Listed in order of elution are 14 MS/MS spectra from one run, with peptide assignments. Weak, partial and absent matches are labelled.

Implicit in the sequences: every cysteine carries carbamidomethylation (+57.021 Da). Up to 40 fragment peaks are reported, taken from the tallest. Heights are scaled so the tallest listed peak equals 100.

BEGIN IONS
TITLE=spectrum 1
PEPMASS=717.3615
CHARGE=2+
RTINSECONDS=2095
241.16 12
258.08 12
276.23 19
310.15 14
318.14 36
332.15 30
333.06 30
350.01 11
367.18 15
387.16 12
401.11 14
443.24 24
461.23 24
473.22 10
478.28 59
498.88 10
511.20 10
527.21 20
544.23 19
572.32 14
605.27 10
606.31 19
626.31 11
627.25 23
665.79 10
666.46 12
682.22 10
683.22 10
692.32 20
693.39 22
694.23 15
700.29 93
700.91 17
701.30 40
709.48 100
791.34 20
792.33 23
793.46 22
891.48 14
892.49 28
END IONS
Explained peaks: 332.15 -> y4, 605.27 -> y7, 692.32 -> y8, 791.34 -> y9, 544.23 -> b5, 258.08 -> y3-NH3, 401.11 -> y5-H2O, 527.21 -> b5-NH3, 626.31 -> b6-NH3
Peptide call: QSQSLVVSGESGAGK
Reliability: 90%
PTMs: none; Protein: Myosin motor domain-containing protein (AB1Y20_007233, A0AB34IVI2); Location: 346-360; Order not fixed by the main ion series: Q1-L5, G9-S11, G12-K15

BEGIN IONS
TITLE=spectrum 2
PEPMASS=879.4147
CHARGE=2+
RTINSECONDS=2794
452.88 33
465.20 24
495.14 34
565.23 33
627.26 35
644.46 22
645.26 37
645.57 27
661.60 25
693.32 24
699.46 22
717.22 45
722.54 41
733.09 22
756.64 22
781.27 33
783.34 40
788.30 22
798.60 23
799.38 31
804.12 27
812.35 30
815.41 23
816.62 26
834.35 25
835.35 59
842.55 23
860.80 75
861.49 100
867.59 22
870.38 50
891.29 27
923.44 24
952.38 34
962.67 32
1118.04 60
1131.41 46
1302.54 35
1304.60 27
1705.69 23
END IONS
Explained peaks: 717.22 -> y9, 1131.41 -> y14, 1302.54 -> y17, 815.41 -> y22^2+, 627.26 -> b10, 495.14 -> b8-H2O, 870.38 -> precursor-H2O^2+
Peptide call: AGGAAAGGGGGGGGWGGGGGTLAK
Reliability: 60%

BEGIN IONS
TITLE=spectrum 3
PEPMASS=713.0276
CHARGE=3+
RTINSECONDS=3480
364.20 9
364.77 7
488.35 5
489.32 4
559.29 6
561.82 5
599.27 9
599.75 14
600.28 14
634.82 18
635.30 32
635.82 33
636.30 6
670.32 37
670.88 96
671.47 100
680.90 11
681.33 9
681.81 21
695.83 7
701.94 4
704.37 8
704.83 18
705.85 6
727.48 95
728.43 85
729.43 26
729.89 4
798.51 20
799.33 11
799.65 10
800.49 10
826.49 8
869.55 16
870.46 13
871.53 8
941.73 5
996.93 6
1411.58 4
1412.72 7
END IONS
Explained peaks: 488.35 -> y6, 559.29 -> y7, 727.48 -> y9, 364.20 -> y9^2+, 798.51 -> y10, 869.55 -> y11, 599.75 -> b16^2+, 635.30 -> b17^2+, 670.32 -> b18^2+, 799.33 -> y10 M+1
Peptide call: AGVM[+15.9949]VGGGGGGAPAAAAAAPAAGAAAAK
Reliability: 60%

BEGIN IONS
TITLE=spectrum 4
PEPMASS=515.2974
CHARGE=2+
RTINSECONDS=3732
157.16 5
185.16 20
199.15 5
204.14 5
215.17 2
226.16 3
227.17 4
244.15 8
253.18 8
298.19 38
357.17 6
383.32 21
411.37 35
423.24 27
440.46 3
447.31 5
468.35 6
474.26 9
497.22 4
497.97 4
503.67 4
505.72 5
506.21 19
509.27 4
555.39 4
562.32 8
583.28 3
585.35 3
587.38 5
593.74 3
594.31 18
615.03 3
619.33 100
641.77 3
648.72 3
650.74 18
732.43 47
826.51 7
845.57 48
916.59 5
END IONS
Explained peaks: 204.14 -> y2, 447.31 -> y5, 562.32 -> y6, 619.33 -> y7, 732.43 -> y8, 845.57 -> y9, 423.24 -> y9^2+, 916.59 -> y10, 185.16 -> b2, 298.19 -> b3, 411.37 -> b4, 468.35 -> b5, 583.28 -> b6, 826.51 -> b9, 157.16 -> a2, 383.32 -> a4, 440.46 -> a5, 555.39 -> a6, 506.21 -> precursor-H2O^2+
Peptide call: IALIGDSGVGK
Reliability: 99%
PTMs: none; Protein: Uncharacterized protein (AB1Y20_014324, A0AB34IFX8); Location: 113-123; Order not fixed by the main ion series: S7-V9, G10-K11

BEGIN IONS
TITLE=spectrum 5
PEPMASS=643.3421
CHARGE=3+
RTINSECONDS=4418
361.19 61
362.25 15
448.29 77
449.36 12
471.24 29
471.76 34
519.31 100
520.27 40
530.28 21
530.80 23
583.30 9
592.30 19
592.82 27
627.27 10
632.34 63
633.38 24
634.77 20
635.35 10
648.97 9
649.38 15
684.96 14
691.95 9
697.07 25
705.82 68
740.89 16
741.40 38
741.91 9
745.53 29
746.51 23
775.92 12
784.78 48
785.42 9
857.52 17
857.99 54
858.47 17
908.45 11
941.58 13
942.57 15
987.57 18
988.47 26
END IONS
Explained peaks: 361.19 -> y3, 448.29 -> y4, 519.31 -> y5, 632.34 -> y6, 745.53 -> y7, 941.58 -> y9, 471.76 -> y9^2+, 857.52 -> y16^2+, 785.42 -> b7, 987.57 -> b9, 592.30 -> b11^2+, 648.97 -> b12^2+, 705.82 -> b13^2+, 741.40 -> b14^2+, 784.78 -> b15^2+, 530.28 -> b5-NH3, 362.25 -> y3 M+1, 449.36 -> y4 M+1, 520.27 -> y5 M+1, 633.38 -> y6 M+1
Peptide call: ITGFQTHTTPVLLASGER
Reliability: 99%
PTMs: none; Protein: 26S proteasome non-ATPase regulatory subunit 2 homolog (AB1Y20_005134, A0AB34J3F8); Location: 864-881; Order not fixed by the main ion series: I1-T2, G3-H7, P10-V11, G16-R18

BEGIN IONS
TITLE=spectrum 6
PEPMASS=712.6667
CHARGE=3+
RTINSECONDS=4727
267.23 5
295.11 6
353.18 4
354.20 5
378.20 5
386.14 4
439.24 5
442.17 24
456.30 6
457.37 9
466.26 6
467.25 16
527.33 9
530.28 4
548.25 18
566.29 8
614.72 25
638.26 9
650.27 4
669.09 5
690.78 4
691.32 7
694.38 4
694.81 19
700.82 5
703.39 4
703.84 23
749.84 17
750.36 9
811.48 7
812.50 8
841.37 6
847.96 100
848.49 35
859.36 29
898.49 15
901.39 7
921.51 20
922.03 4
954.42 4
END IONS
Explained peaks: 841.37 -> y9, 954.42 -> y10, 527.33 -> y11^2+, 749.84 -> y15^2+, 847.96 -> y17^2+, 921.51 -> y18^2+, 614.72 -> y18^3+, 295.11 -> b2, 442.17 -> b3, 638.26 -> b5, 267.23 -> a2
Peptide call: MYM[+15.9949]PVPSFNVINGGSHAGNK
Reliability: 85%
PTMs: oxidation on M3; Order not fixed by the main ion series: M1-Y2, P4-V5, P6-N9, N12-K20

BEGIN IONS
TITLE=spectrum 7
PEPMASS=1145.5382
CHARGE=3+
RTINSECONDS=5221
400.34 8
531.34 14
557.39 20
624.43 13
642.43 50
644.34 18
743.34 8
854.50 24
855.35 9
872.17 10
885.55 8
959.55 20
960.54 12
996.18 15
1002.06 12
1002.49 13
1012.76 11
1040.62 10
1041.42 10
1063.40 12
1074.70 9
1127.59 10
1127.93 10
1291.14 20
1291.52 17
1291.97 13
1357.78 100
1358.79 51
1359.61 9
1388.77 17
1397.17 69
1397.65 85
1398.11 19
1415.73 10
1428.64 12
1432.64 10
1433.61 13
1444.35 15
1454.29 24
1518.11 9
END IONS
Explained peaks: 400.34 -> y3, 531.34 -> y4, 644.34 -> y5, 743.34 -> y6, 959.55 -> y8, 1074.70 -> y9, 1357.78 -> y12, 1428.64 -> y13, 1002.06 -> y19^2+, 1291.14 -> y23^2+, 1397.17 -> y25^2+, 642.43 -> b6, 854.50 -> b8, 1040.62 -> b9, 1432.64 -> b12, 624.43 -> b6-H2O, 1415.73 -> b12-NH3, 1518.11 -> b28^2+ or y27^2+, 855.35 -> b8 M+1, 960.54 -> y8 M+1, 1358.79 -> y12 M+1
Peptide call: ATLDKLPDWNYDGSSTNQAPGEDSEVIMKPR
Reliability: 90%
PTMs: none; Protein: Glutamine synthetase (AB1Y20_018970, A0AB34JR10); Location: 77-107; Order not fixed by the main ion series: A1-L6, P7-D8, N10-D12, G13-Q18, P20-E22, S24-E25, K29-R31

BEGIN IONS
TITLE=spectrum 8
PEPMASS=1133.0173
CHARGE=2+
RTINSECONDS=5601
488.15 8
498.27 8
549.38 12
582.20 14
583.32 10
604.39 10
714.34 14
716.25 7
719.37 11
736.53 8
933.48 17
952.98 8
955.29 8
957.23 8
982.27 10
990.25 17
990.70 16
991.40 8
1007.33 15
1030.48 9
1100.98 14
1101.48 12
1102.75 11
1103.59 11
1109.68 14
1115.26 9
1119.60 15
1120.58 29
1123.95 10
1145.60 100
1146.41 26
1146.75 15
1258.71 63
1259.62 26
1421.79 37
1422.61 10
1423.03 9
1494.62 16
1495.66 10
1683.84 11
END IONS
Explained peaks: 604.39 -> y5, 719.37 -> y6, 933.48 -> y8, 1145.60 -> y10, 1258.71 -> y11, 1421.79 -> y12, 1007.33 -> b8, 1120.58 -> b9, 1030.48 -> y9-H2O, 714.34 -> b6-NH3, 1123.95 -> precursor-H2O^2+, 1146.41 -> y10 M+1, 1259.62 -> y11 M+1, 1422.61 -> y12 M+1
Peptide call: QDNEEDIYLPDTIDVTEQK
Reliability: 90%
PTMs: none; Protein: Uncharacterized protein (AB1Y20_016688, A0AB34IBH6); Location: 176-194; Order not fixed by the main ion series: Q1-I7, P10-D11, T12-I13, V15-K19

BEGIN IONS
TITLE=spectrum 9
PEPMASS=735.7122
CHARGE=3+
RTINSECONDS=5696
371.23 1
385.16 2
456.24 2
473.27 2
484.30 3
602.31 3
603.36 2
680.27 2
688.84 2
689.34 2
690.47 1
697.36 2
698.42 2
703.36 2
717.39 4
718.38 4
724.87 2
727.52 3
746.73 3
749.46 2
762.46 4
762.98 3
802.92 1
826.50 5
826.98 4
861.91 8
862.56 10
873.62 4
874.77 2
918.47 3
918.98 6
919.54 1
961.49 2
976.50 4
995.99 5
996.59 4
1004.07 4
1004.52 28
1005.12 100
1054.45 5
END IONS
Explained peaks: 602.31 -> y5, 717.39 -> y6, 861.91 -> y15^2+, 1004.07 -> y18^2+, 484.30 -> b5, 603.36 -> y5 M+1
Peptide call: VVGDLAQFMTANKLDEAQVR
Reliability: 90%
PTMs: none; Protein: Pyruvate carboxylase (AB1Y20_000691, A0AB34K658); Location: 928-947; Order not fixed by the main ion series: G3-L5, A6-L14, E16-R20

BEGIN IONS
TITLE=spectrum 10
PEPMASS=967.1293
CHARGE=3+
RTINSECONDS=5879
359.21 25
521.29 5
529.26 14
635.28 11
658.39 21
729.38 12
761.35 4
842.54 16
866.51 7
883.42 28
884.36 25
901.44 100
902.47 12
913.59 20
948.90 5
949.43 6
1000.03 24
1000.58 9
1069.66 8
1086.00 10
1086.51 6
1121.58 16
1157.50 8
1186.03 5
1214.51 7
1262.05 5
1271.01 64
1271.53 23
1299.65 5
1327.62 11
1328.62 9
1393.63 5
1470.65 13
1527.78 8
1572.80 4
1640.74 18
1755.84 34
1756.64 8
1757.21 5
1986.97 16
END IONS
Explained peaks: 359.21 -> y3, 529.26 -> y5, 658.39 -> y6, 729.38 -> y7, 842.54 -> y8, 913.59 -> y9, 1069.66 -> y11, 1299.65 -> y13, 1000.03 -> y21^2+, 1157.50 -> y25^2+, 901.44 -> b10, 1986.97 -> b22, 1086.00 -> b24^2+, 1186.03 -> b26^2+, 1214.51 -> b27^2+, 1271.01 -> b28^2+, 883.42 -> b10-H2O, 1262.05 -> b28-H2O^2+, 1572.80 -> a18, 1121.58 -> y24^2+ or b25^2+, 902.47 -> b10 M+1
Peptide call: ANNEASASGVPGNTSTAATEGVALAEGLDPK
Reliability: 90%
PTMs: none; Protein: SAM domain-containing protein (AB1Y20_010210, A0AB34K6Q6); Location: 226-256; Order not fixed by the main ion series: A1-S6, A7-V10, P11-A18, T19-E20, G21-V22, D29-K31

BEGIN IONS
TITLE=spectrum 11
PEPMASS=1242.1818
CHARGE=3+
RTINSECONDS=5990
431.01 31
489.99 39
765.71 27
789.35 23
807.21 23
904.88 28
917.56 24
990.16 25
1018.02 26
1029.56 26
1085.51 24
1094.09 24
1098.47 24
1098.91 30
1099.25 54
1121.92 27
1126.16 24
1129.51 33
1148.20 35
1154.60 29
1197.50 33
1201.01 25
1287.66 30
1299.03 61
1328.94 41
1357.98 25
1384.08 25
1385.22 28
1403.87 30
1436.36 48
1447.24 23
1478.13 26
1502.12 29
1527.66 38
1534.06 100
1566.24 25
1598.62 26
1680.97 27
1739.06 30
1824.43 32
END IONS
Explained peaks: 1029.56 -> y9, 1680.97 -> y14, 1299.03 -> y22^2+, 1384.08 -> y24^2+, 1534.06 -> y27^2+, 1598.62 -> y29^2+, 1099.25 -> y30^3+, 431.01 -> b4, 1739.06 -> b32^2+
Peptide call: SDLDVGAGDQGIM[+15.9949]FGYASDETENCM[+15.9949]PLTHMMATK
Reliability: 35%
Other contenders: SDLDVGAGDQGIM[+15.9949]FGYASDETENCMPLTHM[+15.9949]MATK, 5%; SDLDVGAGDQGIM[+15.9949]FGYASDETENCMPLTHMM[+15.9949]ATK, 5%

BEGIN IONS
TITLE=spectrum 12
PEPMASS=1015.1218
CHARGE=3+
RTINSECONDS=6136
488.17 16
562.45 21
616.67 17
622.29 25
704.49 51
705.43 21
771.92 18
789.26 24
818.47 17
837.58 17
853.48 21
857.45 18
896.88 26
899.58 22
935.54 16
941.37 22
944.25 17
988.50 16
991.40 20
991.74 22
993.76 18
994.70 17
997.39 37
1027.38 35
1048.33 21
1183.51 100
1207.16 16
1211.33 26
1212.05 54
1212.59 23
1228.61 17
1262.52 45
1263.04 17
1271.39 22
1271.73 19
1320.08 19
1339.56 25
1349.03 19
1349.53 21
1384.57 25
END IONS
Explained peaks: 704.49 -> y6, 896.88 -> y16^2+, 1027.38 -> y19^2+, 1183.51 -> y22^2+, 789.26 -> y22^3+, 1212.05 -> y23^2+, 1262.52 -> y24^2+, 1320.08 -> y25^2+, 991.74 -> y28^3+, 622.29 -> b6, 991.40 -> b10, 1349.53 -> b26^2+, 1048.33 -> b11 or b21-H2O^2+, 705.43 -> y6 M+1
Peptide call: AYNGDTGPNTGGM[+15.9949]GAYSCADHLLPFLTAR
Reliability: 90%
PTMs: oxidation on M13; Protein: ATP-grasp domain-containing protein (AB1Y20_020128, A0AB34JWF2); Location: 228-256; Order not fixed by the main ion series: Y2-G4, P8-T10, G11-M13, G14-L23, P24-L26, T27-R29

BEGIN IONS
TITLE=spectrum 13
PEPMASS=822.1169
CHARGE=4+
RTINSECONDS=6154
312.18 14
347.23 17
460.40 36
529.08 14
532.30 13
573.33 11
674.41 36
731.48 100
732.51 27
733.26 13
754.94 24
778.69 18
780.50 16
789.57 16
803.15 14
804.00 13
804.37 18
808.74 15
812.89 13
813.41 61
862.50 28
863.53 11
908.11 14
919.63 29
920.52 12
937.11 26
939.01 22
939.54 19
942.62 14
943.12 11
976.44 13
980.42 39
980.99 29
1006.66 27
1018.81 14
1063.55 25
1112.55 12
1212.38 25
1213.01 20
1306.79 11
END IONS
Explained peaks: 347.23 -> y3, 460.40 -> y4, 573.33 -> y5, 674.41 -> y6, 731.48 -> y7, 862.50 -> y8, 1006.66 -> y10, 1063.55 -> y11, 1212.38 -> b24^2+, 1306.79 -> b26^2+, 312.18 -> b3-H2O, 532.30 -> y11^2+ or b9^2+, 919.63 -> y9 or b16^2+, 732.51 -> y7 M+1, 863.53 -> y8 M+1
Peptide call: EAEGCDCLQGFNMTHSLGGGTGSGMGTLLISK
Reliability: 90%
PTMs: only the fixed ones; Order not fixed by the main ion series: E1-T21, S23-G24, I30-K32

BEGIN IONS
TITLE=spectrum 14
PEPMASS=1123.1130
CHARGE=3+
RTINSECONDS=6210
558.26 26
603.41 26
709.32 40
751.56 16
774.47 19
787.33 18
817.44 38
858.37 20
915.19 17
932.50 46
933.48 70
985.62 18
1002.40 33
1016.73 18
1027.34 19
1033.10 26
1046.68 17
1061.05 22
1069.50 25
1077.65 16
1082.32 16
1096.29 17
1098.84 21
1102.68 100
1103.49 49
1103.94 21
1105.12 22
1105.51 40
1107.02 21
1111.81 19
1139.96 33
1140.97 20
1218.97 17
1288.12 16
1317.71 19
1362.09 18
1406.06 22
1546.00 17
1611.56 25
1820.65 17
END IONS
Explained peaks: 603.41 -> y5, 817.44 -> y7, 932.50 -> y8, 1102.68 -> y10, 1317.71 -> y12, 774.47 -> y14^2+, 1033.10 -> y19^2+, 1406.06 -> y28^2+, 558.26 -> b9, 787.33 -> b12, 858.37 -> b13, 1002.40 -> b15, 1820.65 -> b23, 1069.50 -> b26^2+, 1611.56 -> b36^2+, 1103.49 -> y10 M+1
Peptide call: GGGGGGSGAGGDAGSEGDDDGDDDDSQGLDTLDDLIK
Reliability: 90%
PTMs: none; Protein: Uncharacterized protein (AB1Y20_015842, A0AB34K242); Location: 276-312; Order not fixed by the main ion series: G1-A9, G10-D12, G14-S15, E16-D18, D19-D23, G28-L29, T31-L32, D33-I36

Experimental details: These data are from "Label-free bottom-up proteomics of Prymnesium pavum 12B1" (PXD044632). The biological material was derived from Prymnesium parvum. Proteins were proteolysed with trypsin. Spectra from Orbitrap Fusion, fragmentation method CID. Low-resolution MS/MS; allow 0.5 m/z on fragment masses.